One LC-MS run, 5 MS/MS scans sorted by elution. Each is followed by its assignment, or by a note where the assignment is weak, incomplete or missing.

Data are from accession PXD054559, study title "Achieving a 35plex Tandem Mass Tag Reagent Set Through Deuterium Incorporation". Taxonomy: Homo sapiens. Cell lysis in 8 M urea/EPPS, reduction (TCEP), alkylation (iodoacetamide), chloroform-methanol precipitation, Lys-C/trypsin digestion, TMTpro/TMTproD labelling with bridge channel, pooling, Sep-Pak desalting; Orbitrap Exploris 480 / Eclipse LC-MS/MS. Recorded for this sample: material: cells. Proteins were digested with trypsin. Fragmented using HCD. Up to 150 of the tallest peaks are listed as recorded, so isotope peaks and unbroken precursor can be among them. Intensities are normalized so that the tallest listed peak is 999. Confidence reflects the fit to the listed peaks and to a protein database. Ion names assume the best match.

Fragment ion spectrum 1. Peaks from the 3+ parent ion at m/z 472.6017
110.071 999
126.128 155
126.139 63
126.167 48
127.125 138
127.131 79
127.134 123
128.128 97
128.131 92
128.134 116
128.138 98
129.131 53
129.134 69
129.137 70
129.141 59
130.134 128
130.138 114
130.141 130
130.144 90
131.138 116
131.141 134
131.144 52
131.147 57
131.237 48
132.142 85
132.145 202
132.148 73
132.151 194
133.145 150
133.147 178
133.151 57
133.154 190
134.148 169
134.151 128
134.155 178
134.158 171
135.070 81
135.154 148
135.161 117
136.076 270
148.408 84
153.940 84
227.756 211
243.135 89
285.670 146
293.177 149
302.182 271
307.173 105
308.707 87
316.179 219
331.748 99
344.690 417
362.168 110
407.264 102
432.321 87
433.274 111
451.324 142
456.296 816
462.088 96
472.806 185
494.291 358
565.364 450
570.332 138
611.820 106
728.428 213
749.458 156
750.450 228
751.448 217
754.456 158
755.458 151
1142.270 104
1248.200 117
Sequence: no reliable match
Neutral mass: 1414.783 Da

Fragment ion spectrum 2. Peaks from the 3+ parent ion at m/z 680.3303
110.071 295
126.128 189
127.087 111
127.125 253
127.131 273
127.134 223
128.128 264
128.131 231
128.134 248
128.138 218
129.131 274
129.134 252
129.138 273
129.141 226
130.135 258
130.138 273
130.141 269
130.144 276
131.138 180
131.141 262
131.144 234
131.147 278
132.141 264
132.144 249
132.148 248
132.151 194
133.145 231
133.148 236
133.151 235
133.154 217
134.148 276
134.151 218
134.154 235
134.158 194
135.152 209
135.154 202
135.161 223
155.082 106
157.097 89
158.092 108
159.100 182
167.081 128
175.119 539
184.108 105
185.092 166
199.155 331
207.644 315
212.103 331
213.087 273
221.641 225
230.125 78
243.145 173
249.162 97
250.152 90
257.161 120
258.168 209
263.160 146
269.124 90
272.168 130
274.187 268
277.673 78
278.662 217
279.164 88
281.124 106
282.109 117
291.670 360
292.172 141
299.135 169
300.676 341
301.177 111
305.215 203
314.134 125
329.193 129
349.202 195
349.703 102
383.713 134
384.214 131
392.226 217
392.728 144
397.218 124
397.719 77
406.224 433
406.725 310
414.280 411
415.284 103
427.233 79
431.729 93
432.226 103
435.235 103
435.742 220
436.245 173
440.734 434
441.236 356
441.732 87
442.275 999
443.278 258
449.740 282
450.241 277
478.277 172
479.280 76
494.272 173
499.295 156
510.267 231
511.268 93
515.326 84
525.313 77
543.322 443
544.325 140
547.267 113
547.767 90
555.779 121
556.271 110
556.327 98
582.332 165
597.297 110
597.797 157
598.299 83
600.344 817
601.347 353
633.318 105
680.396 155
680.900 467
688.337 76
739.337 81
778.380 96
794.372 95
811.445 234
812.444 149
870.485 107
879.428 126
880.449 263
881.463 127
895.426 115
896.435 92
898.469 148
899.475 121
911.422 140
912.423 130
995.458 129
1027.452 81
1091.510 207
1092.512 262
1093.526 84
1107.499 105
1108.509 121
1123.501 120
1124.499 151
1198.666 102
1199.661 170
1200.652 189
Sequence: none found
Neutral mass: 2037.969 Da

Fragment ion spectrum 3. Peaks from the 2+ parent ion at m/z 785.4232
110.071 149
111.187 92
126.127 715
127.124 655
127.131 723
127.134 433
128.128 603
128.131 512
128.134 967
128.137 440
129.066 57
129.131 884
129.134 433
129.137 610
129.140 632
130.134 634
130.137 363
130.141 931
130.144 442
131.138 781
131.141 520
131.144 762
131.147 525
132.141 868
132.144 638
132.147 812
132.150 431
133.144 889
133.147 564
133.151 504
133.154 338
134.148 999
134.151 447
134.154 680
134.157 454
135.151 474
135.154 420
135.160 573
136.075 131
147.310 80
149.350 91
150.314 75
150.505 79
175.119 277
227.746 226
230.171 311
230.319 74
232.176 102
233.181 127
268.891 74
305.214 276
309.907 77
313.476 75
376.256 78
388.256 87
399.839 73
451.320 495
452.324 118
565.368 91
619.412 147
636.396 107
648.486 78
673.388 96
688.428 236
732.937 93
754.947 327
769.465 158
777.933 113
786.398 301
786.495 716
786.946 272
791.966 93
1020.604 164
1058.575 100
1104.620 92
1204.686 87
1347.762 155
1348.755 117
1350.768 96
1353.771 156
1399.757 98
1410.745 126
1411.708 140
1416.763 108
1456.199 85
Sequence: not identified
Neutral mass: 1568.832 Da

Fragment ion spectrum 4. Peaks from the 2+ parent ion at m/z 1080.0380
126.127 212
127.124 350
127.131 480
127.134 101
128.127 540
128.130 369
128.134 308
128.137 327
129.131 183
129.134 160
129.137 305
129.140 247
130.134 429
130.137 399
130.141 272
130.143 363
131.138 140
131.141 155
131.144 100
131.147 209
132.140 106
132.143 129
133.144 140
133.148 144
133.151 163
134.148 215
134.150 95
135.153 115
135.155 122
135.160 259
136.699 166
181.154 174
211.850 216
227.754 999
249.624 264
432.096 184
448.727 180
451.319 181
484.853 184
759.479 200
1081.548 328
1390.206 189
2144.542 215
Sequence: none found
Neutral mass: 2158.061 Da

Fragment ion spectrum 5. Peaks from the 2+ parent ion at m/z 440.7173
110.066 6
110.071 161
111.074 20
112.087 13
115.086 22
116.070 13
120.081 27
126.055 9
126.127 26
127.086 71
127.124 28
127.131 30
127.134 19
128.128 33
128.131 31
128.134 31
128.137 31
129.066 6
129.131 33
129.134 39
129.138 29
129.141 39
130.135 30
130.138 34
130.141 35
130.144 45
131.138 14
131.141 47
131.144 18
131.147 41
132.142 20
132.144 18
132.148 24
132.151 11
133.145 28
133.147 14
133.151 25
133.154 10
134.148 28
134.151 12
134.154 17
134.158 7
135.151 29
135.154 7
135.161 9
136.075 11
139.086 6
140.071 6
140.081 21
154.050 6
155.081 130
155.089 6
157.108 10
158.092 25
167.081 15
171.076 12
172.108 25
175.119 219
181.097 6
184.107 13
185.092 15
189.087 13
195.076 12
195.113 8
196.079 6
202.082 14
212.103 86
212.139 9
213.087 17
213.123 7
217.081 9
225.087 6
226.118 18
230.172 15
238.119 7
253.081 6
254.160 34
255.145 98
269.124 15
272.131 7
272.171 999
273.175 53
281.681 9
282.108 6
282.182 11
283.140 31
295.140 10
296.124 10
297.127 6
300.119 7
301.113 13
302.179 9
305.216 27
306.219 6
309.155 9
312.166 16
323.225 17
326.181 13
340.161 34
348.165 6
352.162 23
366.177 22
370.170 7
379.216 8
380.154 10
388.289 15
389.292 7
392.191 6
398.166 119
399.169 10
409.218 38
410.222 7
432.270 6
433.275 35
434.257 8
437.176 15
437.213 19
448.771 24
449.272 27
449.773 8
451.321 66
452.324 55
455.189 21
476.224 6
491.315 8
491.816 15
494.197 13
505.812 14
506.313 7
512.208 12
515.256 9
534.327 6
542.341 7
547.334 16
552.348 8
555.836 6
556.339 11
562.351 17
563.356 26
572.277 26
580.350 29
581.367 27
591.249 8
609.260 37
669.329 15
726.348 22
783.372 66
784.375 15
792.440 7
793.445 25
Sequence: unknown
Neutral mass: 879.420 Da